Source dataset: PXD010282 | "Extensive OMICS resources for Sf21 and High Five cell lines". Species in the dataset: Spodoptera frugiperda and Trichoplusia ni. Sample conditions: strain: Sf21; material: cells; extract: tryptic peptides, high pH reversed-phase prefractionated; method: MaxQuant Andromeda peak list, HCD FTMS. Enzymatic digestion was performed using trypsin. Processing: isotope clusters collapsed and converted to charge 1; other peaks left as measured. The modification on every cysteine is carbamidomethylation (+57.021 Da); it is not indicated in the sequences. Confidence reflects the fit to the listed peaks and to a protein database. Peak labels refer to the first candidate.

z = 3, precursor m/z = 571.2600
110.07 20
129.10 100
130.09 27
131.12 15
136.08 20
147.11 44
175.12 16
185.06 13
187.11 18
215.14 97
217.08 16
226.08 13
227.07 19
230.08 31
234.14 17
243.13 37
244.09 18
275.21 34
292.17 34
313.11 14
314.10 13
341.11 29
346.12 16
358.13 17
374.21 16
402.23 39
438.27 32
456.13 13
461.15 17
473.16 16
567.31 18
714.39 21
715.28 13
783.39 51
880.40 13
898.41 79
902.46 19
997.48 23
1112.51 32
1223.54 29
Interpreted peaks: y1+ 147.11, y2+ 275.21, y3+ 438.27, y4+ 567.31, y6+ 783.39, y7+ 898.41, y8+ 997.48, y9+ 1112.51, b2+ 243.13, b6+ 715.28, y1-H2O+ 129.10, y1-NH3+ 130.09, y7-H2O+ 880.40, y10-NH3+ 1223.54, a2+ 215.14, int(SE) 217.08, int(DN) 230.08, int(QD) 244.09, int(YK) 292.17, int(SEE) 346.12, int(DSEE) 461.15, int(DNQD) 473.16, immonium Y 136.08
Suggested sequence: LEDNQDVDSEEYKK
Confidence: very high, 99%
Close rivals: n/a
PTMs: none; Precursor error: -0.2 ppm; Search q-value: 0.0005; Termini: one end was not made by the enzyme